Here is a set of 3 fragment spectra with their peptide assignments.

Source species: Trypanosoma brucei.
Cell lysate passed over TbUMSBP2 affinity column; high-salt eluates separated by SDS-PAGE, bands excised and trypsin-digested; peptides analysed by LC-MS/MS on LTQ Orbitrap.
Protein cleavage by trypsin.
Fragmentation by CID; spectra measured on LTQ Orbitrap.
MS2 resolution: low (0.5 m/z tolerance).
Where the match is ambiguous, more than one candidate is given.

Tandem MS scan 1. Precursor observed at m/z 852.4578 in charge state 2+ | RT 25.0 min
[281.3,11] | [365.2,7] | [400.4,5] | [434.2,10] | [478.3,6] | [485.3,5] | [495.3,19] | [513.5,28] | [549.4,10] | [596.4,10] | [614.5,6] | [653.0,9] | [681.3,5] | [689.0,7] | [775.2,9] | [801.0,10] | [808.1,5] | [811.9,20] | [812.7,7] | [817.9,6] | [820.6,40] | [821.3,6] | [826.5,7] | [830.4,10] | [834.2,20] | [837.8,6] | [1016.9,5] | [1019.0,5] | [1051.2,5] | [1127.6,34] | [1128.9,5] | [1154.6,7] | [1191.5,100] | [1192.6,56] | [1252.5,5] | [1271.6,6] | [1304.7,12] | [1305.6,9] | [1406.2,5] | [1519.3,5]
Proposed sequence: GKLTIPAM[+15.9949]NVNDSVTK 90%
Mass error: +5.1 ppm | Matched intensity: 60% | Protein match: Adenosylhomocysteinase (Tb11.01.1350, Q383X0) | Precursor neutral mass: 1702.901 Da
Ion assignments: y11 1191.5; y11 iso1 1192.6; a11 1127.6; b5 513.5; b5-H2O 495.3; y12 1304.7; b3-H2O 281.3; y5 549.4; y11++ 596.4; y4 434.2; y12++ 653.0; y12 iso1 1305.6; b7 681.3; a5 485.3; b12-H2O 1252.5; b4 400.4

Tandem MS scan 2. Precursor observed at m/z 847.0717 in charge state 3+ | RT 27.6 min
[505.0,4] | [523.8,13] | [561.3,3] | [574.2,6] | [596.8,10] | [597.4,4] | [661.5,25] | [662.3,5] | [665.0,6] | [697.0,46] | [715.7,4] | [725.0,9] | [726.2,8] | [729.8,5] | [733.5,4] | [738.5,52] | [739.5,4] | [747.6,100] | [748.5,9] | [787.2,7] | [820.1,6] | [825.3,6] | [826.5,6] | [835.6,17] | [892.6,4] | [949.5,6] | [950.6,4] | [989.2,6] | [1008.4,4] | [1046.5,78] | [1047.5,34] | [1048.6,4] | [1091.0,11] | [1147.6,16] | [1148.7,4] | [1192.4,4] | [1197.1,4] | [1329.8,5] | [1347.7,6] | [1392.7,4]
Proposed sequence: SIEM[+15.9949]HHEQLAEATPGDNVGFNVK 90%
Mass error: +4.9 ppm | Matched intensity: 76% | Precursor neutral mass: 2538.193 Da
Ion assignments: b13++ 747.6; y10 1046.5; b13-H2O++ 738.5; b12++ 697.0; y10 iso1 1047.5; b11++ 661.5; y11 or b21++ 1147.6; y10++ 523.8; b10++ 596.8; y9 949.5; y11++ 574.2; y13 1347.7; b8 1008.4; b8++ 505.0; b22++ 1197.1; y9 iso1 950.6; y8 892.6; b12 1392.7; b10 1192.4; b9++ 561.3

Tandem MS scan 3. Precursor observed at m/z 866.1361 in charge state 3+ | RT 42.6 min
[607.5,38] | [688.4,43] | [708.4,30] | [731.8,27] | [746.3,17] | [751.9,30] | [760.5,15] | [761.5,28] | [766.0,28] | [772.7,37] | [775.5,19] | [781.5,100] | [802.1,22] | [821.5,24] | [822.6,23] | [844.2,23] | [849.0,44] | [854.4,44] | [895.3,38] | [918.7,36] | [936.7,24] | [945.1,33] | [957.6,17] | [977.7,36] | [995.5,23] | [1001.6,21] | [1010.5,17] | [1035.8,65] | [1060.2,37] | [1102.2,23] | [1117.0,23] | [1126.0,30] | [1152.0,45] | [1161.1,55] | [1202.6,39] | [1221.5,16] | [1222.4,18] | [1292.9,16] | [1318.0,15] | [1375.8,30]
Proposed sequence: LTGM[+15.9949]AFRVPTADVSVVDLTFIATR 90%
Mass error: +5.2 ppm | Matched intensity: 48% | Precursor neutral mass: 2595.386 Da
Ion assignments: b15++ 781.5; y9 1035.8; b22++ 1161.1; b13++ 688.4; y5 607.5; b15-H2O++ 772.7; b18++ 945.1; b13 1375.8; b21++ 1126.0; y6 708.4; b14++ 731.8; y8 936.7; y7 821.5; b19++ 995.5; y16-H2O++ 844.2; b7-H2O 775.5